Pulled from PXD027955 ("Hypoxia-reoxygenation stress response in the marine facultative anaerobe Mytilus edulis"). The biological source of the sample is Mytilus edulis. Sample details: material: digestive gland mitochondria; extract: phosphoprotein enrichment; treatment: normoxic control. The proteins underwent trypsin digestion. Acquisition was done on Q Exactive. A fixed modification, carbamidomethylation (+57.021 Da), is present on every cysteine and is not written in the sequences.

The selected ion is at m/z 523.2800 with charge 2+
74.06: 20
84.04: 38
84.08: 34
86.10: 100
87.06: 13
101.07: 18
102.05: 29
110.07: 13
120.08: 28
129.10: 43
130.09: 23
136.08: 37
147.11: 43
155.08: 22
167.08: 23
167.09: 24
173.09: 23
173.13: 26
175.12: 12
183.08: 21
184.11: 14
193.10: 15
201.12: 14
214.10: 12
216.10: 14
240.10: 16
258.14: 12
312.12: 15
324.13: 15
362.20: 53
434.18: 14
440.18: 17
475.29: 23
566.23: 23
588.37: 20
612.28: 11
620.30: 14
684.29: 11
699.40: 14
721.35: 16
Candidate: EAEQLISQK (confidence 99%)
Mass error: +0.3 ppm
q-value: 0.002
Source protein: T-complex protein 1 subunit beta (MEDL_12090, A0A8S3QKL6)
Taxon: Mytilus edulis
Order not fixed by the main ion series: E1-Q4, S7-Q8
Peak annotations:
74.06: 20 [none]
84.04: 38 [imm E-18]
84.08: 34 [imm K-17]
86.10: 100 [imm L/I]
87.06: 13 [none]
101.07: 18 [imm Q]
102.05: 29 [a1]
110.07: 13 [none]
120.08: 28 [none]
129.10: 43 [y1-18]
130.09: 23 [y1-17]
136.08: 37 [none]
147.11: 43 [y1]
155.08: 22 [none]
167.08: 23 [none]
167.09: 24 [none]
173.09: 23 [a2]
173.13: 26 [int. IS-28]
175.12: 12 [none]
183.08: 21 [b2-18]
184.11: 14 [none]
193.10: 15 [none]
201.12: 14 [int. IS]
214.10: 12 [none]
216.10: 14 [int. SQ]
240.10: 16 [none]
258.14: 12 [y2-17]
312.12: 15 [b3-18]
324.13: 15 [none]
362.20: 53 [y3]
434.18: 14 [none]
440.18: 17 [b4-18]
475.29: 23 [y4]
566.23: 23 [none]
588.37: 20 [y5]
612.28: 11 [none]
620.30: 14 [none]
684.29: 11 [none]
699.40: 14 [y6-17]
721.35: 16 [none]